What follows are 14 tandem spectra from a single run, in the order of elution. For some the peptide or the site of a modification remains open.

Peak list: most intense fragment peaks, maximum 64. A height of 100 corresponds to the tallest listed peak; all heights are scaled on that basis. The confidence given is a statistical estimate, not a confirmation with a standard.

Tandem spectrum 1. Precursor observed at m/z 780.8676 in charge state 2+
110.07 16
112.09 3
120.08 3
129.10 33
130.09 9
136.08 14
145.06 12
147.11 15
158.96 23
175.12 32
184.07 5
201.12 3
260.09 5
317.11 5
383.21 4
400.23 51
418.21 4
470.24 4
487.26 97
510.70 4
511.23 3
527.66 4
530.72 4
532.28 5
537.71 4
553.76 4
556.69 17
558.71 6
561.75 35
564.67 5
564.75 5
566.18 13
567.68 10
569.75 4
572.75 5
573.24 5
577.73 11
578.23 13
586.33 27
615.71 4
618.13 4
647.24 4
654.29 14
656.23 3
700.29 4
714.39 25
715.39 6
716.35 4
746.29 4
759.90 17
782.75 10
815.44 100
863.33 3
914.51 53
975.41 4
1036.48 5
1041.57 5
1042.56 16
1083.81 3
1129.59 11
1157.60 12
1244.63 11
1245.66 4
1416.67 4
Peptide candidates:
1. GSGDSS(fo)QVTQVSPQR, 0.60
2. GSGDS(fo)SQVTQVSPQR, 0.30
Interpreted peaks for the first candidate:
110.07 16 ?
112.09 3 imm(R-NH3)
120.08 3 ?
129.10 33 ?
130.09 9 ?
136.08 14 ?
145.06 12 b2
147.11 15 ?
158.96 23 ?
175.12 32 y1
184.07 5 b3-H2O
201.12 3 internal VT
260.09 5 internal SGD
317.11 5 b4
383.21 4 y3-NH3
400.23 51 y3
418.21 4 ?
470.24 4 y4-NH3
487.26 97 y4
510.70 4 ?
511.23 3 ?
527.66 4 ?
530.72 4 ?
532.28 5 ?
537.71 4 ?
553.76 4 ?
556.69 17 ?
558.71 6 ?
561.75 35 ?
564.67 5 ?
564.75 5 ?
566.18 13 ?
567.68 10 ?
569.75 4 ?
572.75 5 ?
573.24 5 ?
577.73 11 ?
578.23 13 ?
586.33 27 y5
615.71 4 ?
618.13 4 ?
647.24 4 b7
654.29 14 ?
656.23 3 ?
700.29 4 ?
714.39 25 y6
715.39 6 ?
716.35 4 ?
746.29 4 b8
759.90 17 ?
782.75 10 ?
815.44 100 y7
863.33 3 ?
914.51 53 y8
975.41 4 b10
1036.48 5 ?
1041.57 5 ?
1042.56 16 y9
1083.81 3 ?
1129.59 11 ?
1157.60 12 y10
1244.63 11 y11
1245.66 4 ?
1416.67 4 y13

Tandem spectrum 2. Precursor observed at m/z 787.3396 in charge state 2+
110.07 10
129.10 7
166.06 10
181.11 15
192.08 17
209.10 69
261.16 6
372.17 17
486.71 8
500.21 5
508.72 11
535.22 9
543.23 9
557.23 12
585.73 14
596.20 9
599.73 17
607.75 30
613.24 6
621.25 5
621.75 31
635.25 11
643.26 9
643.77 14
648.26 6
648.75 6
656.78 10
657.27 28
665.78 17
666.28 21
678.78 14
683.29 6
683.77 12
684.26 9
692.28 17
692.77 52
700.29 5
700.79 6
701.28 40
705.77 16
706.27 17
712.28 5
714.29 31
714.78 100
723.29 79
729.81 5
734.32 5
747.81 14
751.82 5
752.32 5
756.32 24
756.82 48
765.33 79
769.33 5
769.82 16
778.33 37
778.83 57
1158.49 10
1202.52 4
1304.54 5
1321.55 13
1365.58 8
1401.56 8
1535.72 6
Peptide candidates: not identified

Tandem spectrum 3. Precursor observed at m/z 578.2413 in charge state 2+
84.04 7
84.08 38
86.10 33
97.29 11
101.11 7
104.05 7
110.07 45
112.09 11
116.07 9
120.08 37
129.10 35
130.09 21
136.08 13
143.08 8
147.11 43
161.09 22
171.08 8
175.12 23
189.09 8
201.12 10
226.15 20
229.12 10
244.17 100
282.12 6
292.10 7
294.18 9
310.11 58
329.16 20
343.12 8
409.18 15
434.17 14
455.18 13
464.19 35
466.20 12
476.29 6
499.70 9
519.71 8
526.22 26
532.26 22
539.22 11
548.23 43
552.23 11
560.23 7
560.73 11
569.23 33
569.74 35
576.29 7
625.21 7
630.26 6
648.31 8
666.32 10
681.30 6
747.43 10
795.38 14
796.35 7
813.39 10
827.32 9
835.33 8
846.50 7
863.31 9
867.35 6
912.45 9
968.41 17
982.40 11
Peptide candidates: unassigned

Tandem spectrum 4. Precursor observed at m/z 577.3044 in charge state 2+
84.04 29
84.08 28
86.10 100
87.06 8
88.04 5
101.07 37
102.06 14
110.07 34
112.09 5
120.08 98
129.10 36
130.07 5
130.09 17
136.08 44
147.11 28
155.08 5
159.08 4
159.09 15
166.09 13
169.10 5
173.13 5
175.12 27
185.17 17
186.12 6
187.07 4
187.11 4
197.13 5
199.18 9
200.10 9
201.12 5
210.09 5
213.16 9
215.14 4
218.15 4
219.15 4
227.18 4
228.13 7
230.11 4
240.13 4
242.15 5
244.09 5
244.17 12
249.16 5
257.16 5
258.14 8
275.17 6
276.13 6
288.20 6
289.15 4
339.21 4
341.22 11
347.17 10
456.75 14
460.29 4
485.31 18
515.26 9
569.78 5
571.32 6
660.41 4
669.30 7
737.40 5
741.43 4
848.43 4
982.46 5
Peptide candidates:
1. (fo)-IFQDHPLQK, 0.75
2. none of these, 0.25
Interpreted peaks:
84.04 29 imm(Q-NH3)
84.08 28 imm(K-NH3)
86.10 100 imm(L/I)
87.06 8 ?
88.04 5 imm(D)
101.07 37 imm(Q)
102.06 14 ?
110.07 34 imm(H)
112.09 5 ?
120.08 98 imm(F)
129.10 36 y1-H2O
130.07 5 ?
130.09 17 y1-NH3
136.08 44 ?
147.11 28 y1
155.08 5 ?
159.08 4 ?
159.09 15 ?
166.09 13 ?
169.10 5 ?
173.13 5 ?
175.12 27 ?
185.17 17 ?
186.12 6 ?
187.07 4 ?
187.11 4 ?
197.13 5 ?
199.18 9 ?
200.10 9 ?
201.12 5 ?
210.09 5 ?
213.16 9 ?
215.14 4 ?
218.15 4 ?
219.15 4 ?
227.18 4 ?
228.13 7 ?
230.11 4 ?
240.13 4 ?
242.15 5 ?
244.09 5 ?
244.17 12 ?
249.16 5 ?
257.16 5 y2-H2O
258.14 8 y2-NH3
275.17 6 y2
276.13 6 ?
288.20 6 ?
289.15 4 b2
339.21 4 ?
341.22 11 ?
347.17 10 ?
456.75 14 ?
460.29 4 ?
485.31 18 y4
515.26 9 ?
569.78 5 ?
571.32 6 ?
660.41 4 ?
669.30 7 b5
737.40 5 y6
741.43 4 ?
848.43 4 y7-NH3
982.46 5 ?

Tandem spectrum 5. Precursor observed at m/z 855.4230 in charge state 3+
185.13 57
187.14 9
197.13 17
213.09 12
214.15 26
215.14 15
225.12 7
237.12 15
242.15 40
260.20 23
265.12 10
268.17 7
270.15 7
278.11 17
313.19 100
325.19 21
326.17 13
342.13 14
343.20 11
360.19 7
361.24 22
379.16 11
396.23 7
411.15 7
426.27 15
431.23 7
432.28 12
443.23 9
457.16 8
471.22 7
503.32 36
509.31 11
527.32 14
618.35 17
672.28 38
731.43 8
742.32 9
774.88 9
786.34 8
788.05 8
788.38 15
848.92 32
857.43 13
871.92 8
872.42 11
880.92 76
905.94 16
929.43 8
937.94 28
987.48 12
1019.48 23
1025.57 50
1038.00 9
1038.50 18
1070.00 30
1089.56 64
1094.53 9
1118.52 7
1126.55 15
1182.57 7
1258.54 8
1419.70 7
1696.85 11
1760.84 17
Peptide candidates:
1. AIQLTYNPDES(fo)SKPNM(ox)IDAATLK, 0.45
2. AIQLTYNPDESS(fo)KPNM(ox)IDAATLK, 0.45
Interpreted peaks for the first candidate:
185.13 57 b2
187.14 9 internal LT-CO
197.13 17 internal LT-H2O
213.09 12 internal PD
214.15 26 internal IQ-CO
215.14 15 internal LT
225.12 7 ?
237.12 15 internal TY-CO
242.15 40 internal IQ
260.20 23 y2
265.12 10 internal TY
268.17 7 ?
270.15 7 ?
278.11 17 internal YN
313.19 100 b3
325.19 21 internal QLT-H2O
326.17 13 ?
342.13 14 internal PDE
343.20 11 internal QLT
360.19 7 ?
361.24 22 y3
379.16 11 internal TYN
396.23 7 ?
411.15 7 ?
426.27 15 b4
431.23 7 y8-NH3++
432.28 12 y4
443.23 9 ?
457.16 8 internal PDES(fo)
471.22 7 ?
503.32 36 y5
509.31 11 b5-H2O
527.32 14 b5
618.35 17 y6
672.28 38 internal PDES(fo)SK
731.43 8 y7
742.32 9 ?
774.88 9 y14++
786.34 8 ?
788.05 8 ?
788.38 15 ?
848.92 32 y16-CH4SO++
857.43 13 ?
871.92 8 y16-H2O++
872.42 11 y16-NH3++
880.92 76 y16++
905.94 16 y17-CH4SO++
929.43 8 y17-NH3++
937.94 28 y17++
987.48 12 y18-CH4SO++
1019.48 23 y18++
1025.57 50 y10-CH4SO
1038.00 9 y19-CH4SO++
1038.50 18 y19-CH4SO++ M+1
1070.00 30 y19++
1089.56 64 y10
1094.53 9 ?
1118.52 7 ?
1126.55 15 y20++
1182.57 7 ?
1258.54 8 ?
1419.70 7 y13
1696.85 11 y16-CH4SO
1760.84 17 y16

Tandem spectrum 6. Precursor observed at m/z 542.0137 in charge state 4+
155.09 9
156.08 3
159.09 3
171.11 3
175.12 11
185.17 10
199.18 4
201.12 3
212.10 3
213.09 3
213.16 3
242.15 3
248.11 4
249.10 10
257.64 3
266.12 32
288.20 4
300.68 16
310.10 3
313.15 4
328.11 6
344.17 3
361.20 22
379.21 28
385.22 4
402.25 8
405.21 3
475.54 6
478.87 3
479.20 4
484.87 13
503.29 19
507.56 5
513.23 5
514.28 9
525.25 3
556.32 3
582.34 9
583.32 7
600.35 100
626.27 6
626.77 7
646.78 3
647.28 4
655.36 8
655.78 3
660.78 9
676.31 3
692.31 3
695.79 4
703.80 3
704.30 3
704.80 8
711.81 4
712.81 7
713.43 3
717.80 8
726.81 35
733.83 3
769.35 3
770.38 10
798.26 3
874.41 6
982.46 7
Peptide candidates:
1. HQLYIDETVNSNIPTNLR with a calcium ion in place of two protons (+37.947 Da); the site is not settled, 0.90
Interpreted peaks:
155.09 9 ?
156.08 3 ?
159.09 3 ?
171.11 3 ?
175.12 11 y1
185.17 10 ?
199.18 4 ?
201.12 3 internal TV
212.10 3 ?
213.09 3 ?
213.16 3 ?
242.15 3 internal QL
248.11 4 b2-H2O
249.10 10 b2-NH3
257.64 3 ?
266.12 32 b2
288.20 4 y2
300.68 16 y5++
310.10 3 ?
313.15 4 internal PTN
328.11 6 ?
344.17 3 ?
361.20 22 b3-H2O
379.21 28 b3
385.22 4 y3-NH3
402.25 8 y3
405.21 3 internal QLY
475.54 6 ?
478.87 3 ?
479.20 4 ?
484.87 13 ?
503.29 19 y4
507.56 5 ?
513.23 5 ?
514.28 9 ?
525.25 3 b4-NH3
556.32 3 ?
582.34 9 y5-H2O
583.32 7 y5-NH3
600.35 100 y5
626.27 6 b10++
626.77 7 b10++ M+1
646.78 3 ?
647.28 4 ?
655.36 8 b5
655.78 3 ?
660.78 9 b11-H2O++
676.31 3 ?
692.31 3 ?
695.79 4 ?
703.80 3 ?
704.30 3 ?
704.80 8 ?
711.81 4 ?
712.81 7 ?
713.43 3 y6
717.80 8 b12-H2O++
726.81 35 b12++
733.83 3 ?
769.35 3 ?
770.38 10 ?
798.26 3 ?
874.41 6 ?
982.46 7 ?

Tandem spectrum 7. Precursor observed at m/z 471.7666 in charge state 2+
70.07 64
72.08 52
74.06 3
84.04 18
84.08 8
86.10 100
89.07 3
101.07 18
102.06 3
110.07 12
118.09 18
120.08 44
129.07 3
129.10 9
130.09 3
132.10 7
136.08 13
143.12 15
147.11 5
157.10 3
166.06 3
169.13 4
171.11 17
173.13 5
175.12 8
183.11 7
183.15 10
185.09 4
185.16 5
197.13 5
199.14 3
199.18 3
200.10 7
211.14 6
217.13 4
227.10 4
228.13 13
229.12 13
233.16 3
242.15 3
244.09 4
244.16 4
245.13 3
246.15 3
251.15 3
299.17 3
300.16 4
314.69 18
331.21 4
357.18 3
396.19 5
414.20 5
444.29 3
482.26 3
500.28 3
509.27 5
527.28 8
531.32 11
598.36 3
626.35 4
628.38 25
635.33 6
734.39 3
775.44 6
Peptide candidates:
1. LGLGADVAQV, 0.85
2. none of these, 0.15
Formula: C41H71N11O14
Share of listed intensity explained: 46%
Interpreted peaks:
70.07 64 ?
72.08 52 imm(V)
74.06 3 ?
84.04 18 imm(Q-NH3)
84.08 8 ?
86.10 100 imm(L/I)
89.07 3 ?
101.07 18 imm(Q)
102.06 3 ?
110.07 12 ?
118.09 18 y1
120.08 44 ?
129.07 3 ?
129.10 9 ?
130.09 3 ?
132.10 7 ?
136.08 13 ?
143.12 15 a2
147.11 5 ?
157.10 3 ?
166.06 3 ?
169.13 4 ?
171.11 17 b2
173.13 5 ?
175.12 8 ?
183.11 7 ?
183.15 10 ?
185.09 4 ?
185.16 5 ?
197.13 5 ?
199.14 3 ?
199.18 3 ?
200.10 7 ?
211.14 6 ?
217.13 4 ?
227.10 4 ?
228.13 13 y2-H2O
229.12 13 y2-NH3
233.16 3 ?
242.15 3 internal LGA
244.09 4 internal GAD
244.16 4 ?
245.13 3 ?
246.15 3 y2
251.15 3 ?
299.17 3 y3-H2O
300.16 4 y3-NH3
314.69 18 ?
331.21 4 ?
357.18 3 internal LGAD
396.19 5 ?
414.20 5 internal DVAQ
444.29 3 ?
482.26 3 ?
500.28 3 ?
509.27 5 b6-H2O
527.28 8 b6
531.32 11 ?
598.36 3 ?
626.35 4 b7
628.38 25 ?
635.33 6 ?
734.39 3 ?
775.44 6 ?

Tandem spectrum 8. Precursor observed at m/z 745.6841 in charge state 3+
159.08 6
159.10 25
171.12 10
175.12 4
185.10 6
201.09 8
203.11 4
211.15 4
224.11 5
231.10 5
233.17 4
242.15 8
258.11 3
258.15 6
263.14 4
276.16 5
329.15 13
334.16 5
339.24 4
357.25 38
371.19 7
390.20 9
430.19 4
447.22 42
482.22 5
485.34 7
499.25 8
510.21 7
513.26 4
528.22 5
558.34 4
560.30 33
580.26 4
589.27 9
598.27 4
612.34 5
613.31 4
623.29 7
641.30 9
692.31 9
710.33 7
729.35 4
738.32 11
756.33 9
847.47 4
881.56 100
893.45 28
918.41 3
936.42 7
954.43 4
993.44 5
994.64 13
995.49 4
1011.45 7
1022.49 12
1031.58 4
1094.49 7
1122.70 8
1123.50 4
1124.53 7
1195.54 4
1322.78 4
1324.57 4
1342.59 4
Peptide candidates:
1. EGFGHLS(fo)PTGTTEFWLGNEK, 0.90
Formula: C101H143N25O33
Share of listed intensity explained: 37%
Interpreted peaks:
159.08 6 ?
159.10 25 ?
171.12 10 ?
175.12 4 ?
185.10 6 ?
201.09 8 ?
203.11 4 ?
211.15 4 ?
224.11 5 ?
231.10 5 ?
233.17 4 ?
242.15 8 ?
258.11 3 ?
258.15 6 ?
263.14 4 ?
276.16 5 y2
329.15 13 ?
334.16 5 ?
339.24 4 ?
357.25 38 ?
371.19 7 ?
390.20 9 y3
430.19 4 y4-NH3
447.22 42 y4
482.22 5 ?
485.34 7 ?
499.25 8 ?
510.21 7 b5-H2O
513.26 4 ?
528.22 5 b5
558.34 4 ?
560.30 33 y5
580.26 4 ?
589.27 9 ?
598.27 4 b12-H2O++
612.34 5 ?
613.31 4 a6
623.29 7 b6-H2O
641.30 9 b6
692.31 9 ?
710.33 7 ?
729.35 4 y6-NH3
738.32 11 b7-H2O
756.33 9 b7
847.47 4 ?
881.56 100 ?
893.45 28 y7
918.41 3 ?
936.42 7 b9-H2O
954.43 4 b9
993.44 5 b10-H2O
994.64 13 ?
995.49 4 ?
1011.45 7 b10
1022.49 12 y8
1031.58 4 ?
1094.49 7 b11-H2O
1122.70 8 ?
1123.50 4 ?
1124.53 7 ?
1195.54 4 b12-H2O
1322.78 4 ?
1324.57 4 ?
1342.59 4 b13

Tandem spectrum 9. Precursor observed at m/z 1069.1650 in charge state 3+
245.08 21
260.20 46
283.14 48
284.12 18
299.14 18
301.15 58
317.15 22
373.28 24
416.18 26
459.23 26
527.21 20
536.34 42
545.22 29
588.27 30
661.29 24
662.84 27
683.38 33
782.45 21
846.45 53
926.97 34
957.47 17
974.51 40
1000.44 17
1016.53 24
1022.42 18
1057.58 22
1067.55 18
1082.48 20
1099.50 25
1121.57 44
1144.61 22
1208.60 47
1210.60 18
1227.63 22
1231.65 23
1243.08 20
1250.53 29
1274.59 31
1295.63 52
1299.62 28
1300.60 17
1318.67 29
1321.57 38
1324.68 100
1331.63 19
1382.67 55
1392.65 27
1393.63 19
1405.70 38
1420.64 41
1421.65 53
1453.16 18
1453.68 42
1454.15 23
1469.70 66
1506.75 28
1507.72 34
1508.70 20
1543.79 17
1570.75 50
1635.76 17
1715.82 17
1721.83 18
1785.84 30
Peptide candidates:
1. NSVDELNNNVEAVSQTSSSSFQYM(ox)YLLK with a sodium ion in place of a proton (+21.982 Da) (unlocalised), 0.90
Interpreted peaks:
245.08 21 internal DE
260.20 46 y2
283.14 48 b3-H2O
284.12 18 ?
299.14 18 internal SQT-H2O
301.15 58 b3
317.15 22 internal SQT
373.28 24 y3
416.18 26 b4
459.23 26 ?
527.21 20 b5-H2O
536.34 42 y4
545.22 29 b5
588.27 30 ?
661.29 24 ?
662.84 27 ?
683.38 33 y5
782.45 21 y6-CH4SO
846.45 53 y6
926.97 34 ?
957.47 17 y7-NH3
974.51 40 y7
1000.44 17 b9
1016.53 24 ?
1022.42 18 ?
1057.58 22 y8-CH4SO
1067.55 18 ?
1082.48 20 b10-NH3
1099.50 25 b10
1121.57 44 y8
1144.61 22 y9-CH4SO
1208.60 47 y9
1210.60 18 ?
1227.63 22 ?
1231.65 23 ?
1243.08 20 ?
1250.53 29 b11
1274.59 31 y22++
1295.63 52 y10
1299.62 28 ?
1300.60 17 ?
1318.67 29 y11-CH4SO
1321.57 38 b12
1324.68 100 ?
1331.63 19 ?
1382.67 55 y11
1392.65 27 a13
1393.63 19 ?
1405.70 38 y12-CH4SO
1420.64 41 b13
1421.65 53 ?
1453.16 18 y25++
1453.68 42 ?
1454.15 23 ?
1469.70 66 y12
1506.75 28 y13-CH4SO
1507.72 34 ?
1508.70 20 ?
1543.79 17 ?
1570.75 50 y13
1635.76 17 ?
1715.82 17 ?
1721.83 18 ?
1785.84 30 y15

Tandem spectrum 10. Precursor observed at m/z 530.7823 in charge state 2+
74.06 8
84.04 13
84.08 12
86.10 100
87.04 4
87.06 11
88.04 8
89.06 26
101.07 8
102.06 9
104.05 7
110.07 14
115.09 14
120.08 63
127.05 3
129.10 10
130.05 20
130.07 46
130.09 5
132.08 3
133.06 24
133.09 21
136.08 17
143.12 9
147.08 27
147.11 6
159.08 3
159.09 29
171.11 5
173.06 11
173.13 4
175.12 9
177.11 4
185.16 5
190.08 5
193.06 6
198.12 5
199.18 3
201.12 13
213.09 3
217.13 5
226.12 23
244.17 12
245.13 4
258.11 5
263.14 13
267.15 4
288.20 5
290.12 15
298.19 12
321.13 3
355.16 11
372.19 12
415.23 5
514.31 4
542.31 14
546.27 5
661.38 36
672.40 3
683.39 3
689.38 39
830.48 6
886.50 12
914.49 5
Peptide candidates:
1. (fo)-IRPFFPQQ, 0.80
2. none of these, 0.20
Interpreted peaks:
74.06 8 ?
84.04 13 imm(Q-NH3)
84.08 12 ?
86.10 100 imm(L/I)
87.04 4 ?
87.06 11 ?
88.04 8 ?
89.06 26 ?
101.07 8 imm(Q)
102.06 9 ?
104.05 7 ?
110.07 14 ?
115.09 14 ?
120.08 63 imm(F)
127.05 3 ?
129.10 10 ?
130.05 20 y1-NH3
130.07 46 ?
130.09 5 ?
132.08 3 ?
133.06 24 ?
133.09 21 ?
136.08 17 ?
143.12 9 ?
147.08 27 y1
147.11 6 ?
159.08 3 ?
159.09 29 ?
171.11 5 ?
173.06 11 ?
173.13 4 ?
175.12 9 ?
177.11 4 ?
185.16 5 ?
190.08 5 ?
193.06 6 ?
198.12 5 ?
199.18 3 ?
201.12 13 ?
213.09 3 ?
217.13 5 ?
226.12 23 ?
244.17 12 ?
245.13 4 ?
258.11 5 y2-NH3
263.14 13 ?
267.15 4 ?
288.20 5 ?
290.12 15 ?
298.19 12 b2
321.13 3 ?
355.16 11 y3-NH3
372.19 12 y3
415.23 5 ?
514.31 4 a4
542.31 14 b4
546.27 5 ?
661.38 36 a5
672.40 3 ?
683.39 3 ?
689.38 39 b5
830.48 6 ?
886.50 12 a7
914.49 5 b7

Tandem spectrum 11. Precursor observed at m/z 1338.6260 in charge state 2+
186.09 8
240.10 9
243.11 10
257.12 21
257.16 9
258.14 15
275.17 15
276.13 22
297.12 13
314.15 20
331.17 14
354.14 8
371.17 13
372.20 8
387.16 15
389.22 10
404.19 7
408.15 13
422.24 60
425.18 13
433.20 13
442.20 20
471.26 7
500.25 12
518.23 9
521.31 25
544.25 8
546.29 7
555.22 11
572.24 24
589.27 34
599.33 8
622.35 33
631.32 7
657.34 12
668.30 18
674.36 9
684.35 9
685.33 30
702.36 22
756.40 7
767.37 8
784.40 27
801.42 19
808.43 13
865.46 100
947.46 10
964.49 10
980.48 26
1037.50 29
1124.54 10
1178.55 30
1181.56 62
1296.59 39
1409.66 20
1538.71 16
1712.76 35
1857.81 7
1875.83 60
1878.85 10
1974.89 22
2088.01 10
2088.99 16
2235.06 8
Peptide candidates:
1. ANQQFLVYC(pam)EIDGSGN(deam)GWTVFQK, 0.99
Formula: C120H174N30O38S
Share of listed intensity explained: 79%
Interpreted peaks:
186.09 8 b2
240.10 9 ?
243.11 10 internal NQ
257.12 21 internal QQ
257.16 9 y2-H2O
258.14 15 y2-NH3
275.17 15 y2
276.13 22 internal QF
297.12 13 b3-NH3
314.15 20 b3
331.17 14 ?
354.14 8 ?
371.17 13 internal NQQ
372.20 8 ?
387.16 15 ?
389.22 10 internal QFL
404.19 7 internal QQF
408.15 13 ?
422.24 60 y3
425.18 13 b4-NH3
433.20 13 ?
442.20 20 b4
471.26 7 ?
500.25 12 ?
518.23 9 internal NQQF
521.31 25 y4
544.25 8 ?
546.29 7 ?
555.22 11 ?
572.24 24 b5-NH3
589.27 34 b5
599.33 8 ?
622.35 33 y5
631.32 7 ?
657.34 12 ?
668.30 18 ?
674.36 9 a6
684.35 9 b6-H2O
685.33 30 b6-NH3
702.36 22 b6
756.40 7 ?
767.37 8 ?
784.40 27 b7-NH3
801.42 19 b7
808.43 13 y6
865.46 100 y7
947.46 10 b8-NH3
964.49 10 b8
980.48 26 y8
1037.50 29 y9
1124.54 10 y10
1178.55 30 ?
1181.56 62 y11
1296.59 39 y12
1409.66 20 y13
1538.71 16 y14
1712.76 35 y15
1857.81 7 y16-H2O
1875.83 60 y16
1878.85 10 ?
1974.89 22 y17
2088.01 10 ?
2088.99 16 ?
2235.06 8 y19

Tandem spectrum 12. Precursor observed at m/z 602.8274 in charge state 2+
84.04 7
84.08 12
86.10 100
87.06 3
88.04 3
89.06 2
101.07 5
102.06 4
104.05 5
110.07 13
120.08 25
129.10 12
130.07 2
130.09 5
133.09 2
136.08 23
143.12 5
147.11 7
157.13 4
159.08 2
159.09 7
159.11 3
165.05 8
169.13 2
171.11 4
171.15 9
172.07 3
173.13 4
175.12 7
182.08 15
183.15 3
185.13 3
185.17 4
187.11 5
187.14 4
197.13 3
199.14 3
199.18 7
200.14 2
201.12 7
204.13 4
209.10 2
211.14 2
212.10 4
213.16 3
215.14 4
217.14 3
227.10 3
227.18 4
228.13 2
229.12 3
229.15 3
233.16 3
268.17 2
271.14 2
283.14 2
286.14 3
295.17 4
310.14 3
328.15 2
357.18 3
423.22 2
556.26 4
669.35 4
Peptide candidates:
1. LPETIDLGALY, 0.65
2. none of these, 0.35
Interpreted peaks:
84.04 7 imm(E-H2O)
84.08 12 ?
86.10 100 imm(L/I)
87.06 3 ?
88.04 3 imm(D)
89.06 2 ?
101.07 5 ?
102.06 4 imm(E)
104.05 5 ?
110.07 13 ?
120.08 25 ?
129.10 12 ?
130.07 2 ?
130.09 5 ?
133.09 2 ?
136.08 23 imm(Y)
143.12 5 ?
147.11 7 ?
157.13 4 ?
159.08 2 ?
159.09 7 ?
159.11 3 ?
165.05 8 ?
169.13 2 ?
171.11 4 ?
171.15 9 ?
172.07 3 ?
173.13 4 ?
175.12 7 ?
182.08 15 y1
183.15 3 a2
185.13 3 ?
185.17 4 ?
187.11 5 ?
187.14 4 ?
197.13 3 ?
199.14 3 ?
199.18 7 ?
200.14 2 ?
201.12 7 ?
204.13 4 ?
209.10 2 ?
211.14 2 b2
212.10 4 ?
213.16 3 ?
215.14 4 ?
217.14 3 ?
227.10 3 ?
227.18 4 ?
228.13 2 ?
229.12 3 ?
229.15 3 ?
233.16 3 ?
268.17 2 ?
271.14 2 ?
283.14 2 ?
286.14 3 internal DLG
295.17 4 y2
310.14 3 internal PET-H2O
328.15 2 internal PET
357.18 3 internal DLGA
423.22 2 y4
556.26 4 internal PETID
669.35 4 b6

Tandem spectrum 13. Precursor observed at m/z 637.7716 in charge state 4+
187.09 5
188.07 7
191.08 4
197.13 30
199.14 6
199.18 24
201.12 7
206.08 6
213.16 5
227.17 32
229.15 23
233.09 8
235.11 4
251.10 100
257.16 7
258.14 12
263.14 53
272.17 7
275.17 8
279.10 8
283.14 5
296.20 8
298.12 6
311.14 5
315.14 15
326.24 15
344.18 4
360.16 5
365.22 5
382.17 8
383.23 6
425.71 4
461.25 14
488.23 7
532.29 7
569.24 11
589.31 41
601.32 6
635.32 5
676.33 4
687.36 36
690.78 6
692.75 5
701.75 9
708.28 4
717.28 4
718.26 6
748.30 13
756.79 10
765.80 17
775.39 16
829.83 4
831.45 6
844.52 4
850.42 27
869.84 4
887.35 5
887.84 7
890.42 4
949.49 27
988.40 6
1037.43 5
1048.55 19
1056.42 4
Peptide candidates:
1. DYPVVSIEDPFDQDDWGAWQK with a calcium ion in place of two protons (+37.947 Da); the site is not settled, 0.90
Interpreted peaks:
187.09 5 ?
188.07 7 ?
191.08 4 ?
197.13 30 ?
199.14 6 ?
199.18 24 ?
201.12 7 ?
206.08 6 ?
213.16 5 ?
227.17 32 ?
229.15 23 ?
233.09 8 ?
235.11 4 ?
251.10 100 a2
257.16 7 y2-H2O
258.14 12 y2-NH3
263.14 53 ?
272.17 7 ?
275.17 8 y2
279.10 8 b2
283.14 5 ?
296.20 8 internal PVV
298.12 6 ?
311.14 5 ?
315.14 15 internal WGA
326.24 15 ?
344.18 4 ?
360.16 5 internal DPF
365.22 5 ?
382.17 8 ?
383.23 6 internal PVVS
425.71 4 ?
461.25 14 y3
488.23 7 ?
532.29 7 y4
569.24 11 ?
589.31 41 y5
601.32 6 ?
635.32 5 ?
676.33 4 ?
687.36 36 ?
690.78 6 ?
692.75 5 ?
701.75 9 ?
708.28 4 ?
717.28 4 y11++
718.26 6 ?
748.30 13 ?
756.79 10 y12-H2O++
765.80 17 y12++
775.39 16 y6
829.83 4 ?
831.45 6 ?
844.52 4 ?
850.42 27 ?
869.84 4 ?
887.35 5 ?
887.84 7 y14++
890.42 4 y7
949.49 27 ?
988.40 6 ?
1037.43 5 y17++
1048.55 19 ?
1056.42 4 ?

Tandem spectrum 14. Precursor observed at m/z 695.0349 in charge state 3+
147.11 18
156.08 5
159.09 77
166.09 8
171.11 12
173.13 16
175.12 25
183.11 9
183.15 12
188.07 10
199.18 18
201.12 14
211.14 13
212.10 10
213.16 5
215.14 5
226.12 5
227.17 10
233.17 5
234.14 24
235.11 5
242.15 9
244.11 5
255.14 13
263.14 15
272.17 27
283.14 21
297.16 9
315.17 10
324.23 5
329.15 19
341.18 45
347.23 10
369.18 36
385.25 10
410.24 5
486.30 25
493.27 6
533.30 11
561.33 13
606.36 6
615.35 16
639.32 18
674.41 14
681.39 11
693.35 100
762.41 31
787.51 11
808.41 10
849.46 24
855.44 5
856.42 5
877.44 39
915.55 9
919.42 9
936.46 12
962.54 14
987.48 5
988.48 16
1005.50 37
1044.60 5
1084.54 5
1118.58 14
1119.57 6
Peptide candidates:
1. IGGSILASLSTFQQM(ox)WISK, 0.90
Formula: C94H151N23O28S
Share of listed intensity explained: 20%
Interpreted peaks:
147.11 18 y1
156.08 5 ?
159.09 77 imm(W)
166.09 8 ?
171.11 12 b2
173.13 16 ?
175.12 25 ?
183.11 9 ?
183.15 12 ?
188.07 10 ?
199.18 18 ?
201.12 14 ?
211.14 13 ?
212.10 10 ?
213.16 5 ?
215.14 5 ?
226.12 5 ?
227.17 10 ?
233.17 5 ?
234.14 24 y2
235.11 5 ?
242.15 9 ?
244.11 5 ?
255.14 13 ?
263.14 15 ?
272.17 27 ?
283.14 21 ?
297.16 9 b4-H2O
315.17 10 b4
324.23 5 ?
329.15 19 ?
341.18 45 ?
347.23 10 y3
369.18 36 ?
385.25 10 ?
410.24 5 b5-H2O
486.30 25 ?
493.27 6 ?
533.30 11 ?
561.33 13 ?
606.36 6 ?
615.35 16 ?
639.32 18 ?
674.41 14 ?
681.39 11 b8-H2O
693.35 100 ?
762.41 31 ?
787.51 11 ?
808.41 10 y6
849.46 24 ?
855.44 5 ?
856.42 5 ?
877.44 39 ?
915.55 9 ?
919.42 9 y7-NH3
936.46 12 y7
962.54 14 ?
987.48 5 ?
988.48 16 ?
1005.50 37 ?
1044.60 5 ?
1084.54 5 ?
1118.58 14 ?
1119.57 6 ?

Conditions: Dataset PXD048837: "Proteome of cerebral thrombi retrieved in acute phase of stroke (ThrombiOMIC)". This sample is of Homo sapiens origin. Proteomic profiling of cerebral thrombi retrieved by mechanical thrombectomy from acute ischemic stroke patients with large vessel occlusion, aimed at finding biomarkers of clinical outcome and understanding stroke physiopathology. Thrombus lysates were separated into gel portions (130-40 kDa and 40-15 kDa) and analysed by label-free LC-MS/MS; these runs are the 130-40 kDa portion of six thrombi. Sample details: material: cerebral thrombus; clinical group: acute ischemic stroke with large vessel occlusion; treatment: mechanical thrombectomy; extract: gel portion 130-40 kDa, in-gel tryptic digest. The proteins underwent trypsin digestion. MS instrument: Q Exactive | fragmentation: HCD.